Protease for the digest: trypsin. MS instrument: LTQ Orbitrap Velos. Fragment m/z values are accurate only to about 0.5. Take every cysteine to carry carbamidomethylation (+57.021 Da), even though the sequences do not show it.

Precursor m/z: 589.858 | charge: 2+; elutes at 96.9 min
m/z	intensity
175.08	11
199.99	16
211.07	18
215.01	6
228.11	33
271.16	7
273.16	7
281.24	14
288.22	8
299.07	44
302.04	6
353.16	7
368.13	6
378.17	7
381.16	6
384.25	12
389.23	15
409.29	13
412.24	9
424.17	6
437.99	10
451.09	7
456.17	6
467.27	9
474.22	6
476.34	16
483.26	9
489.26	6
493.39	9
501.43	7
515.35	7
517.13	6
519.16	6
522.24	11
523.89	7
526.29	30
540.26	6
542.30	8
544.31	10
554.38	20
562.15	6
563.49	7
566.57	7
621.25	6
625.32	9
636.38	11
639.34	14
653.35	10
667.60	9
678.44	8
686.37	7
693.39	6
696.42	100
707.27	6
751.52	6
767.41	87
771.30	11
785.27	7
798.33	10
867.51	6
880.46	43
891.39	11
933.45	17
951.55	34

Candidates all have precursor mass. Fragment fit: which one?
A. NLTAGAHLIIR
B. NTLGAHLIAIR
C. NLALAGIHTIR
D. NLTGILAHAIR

Choice C (NLALAGIHTIR).

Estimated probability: 99%
Fragment ions: 175.08 y1+, 288.22 y2+, 389.23 y3+, 526.29 y4+, 639.34 y5+, 696.42 y6+, 767.41 y7+, 880.46 y8+, 951.55 y9+, 476.34 y9++, 228.11 b2+, 299.07 b3+, 412.24 b4+, 483.26 b5+, 540.26 b6+, 653.35 b7+, 891.39 b9+, 621.25 y5-H2O+, 678.44 y6-H2O+, 467.27 y9-H2O++, 211.07 b2-NH3+, 281.24 b3-H2O+, 522.24 b6-H2O+, 636.38 b7-NH3+, 199.99 a2+, 625.32 a7+, 384.25 a4+ or y7++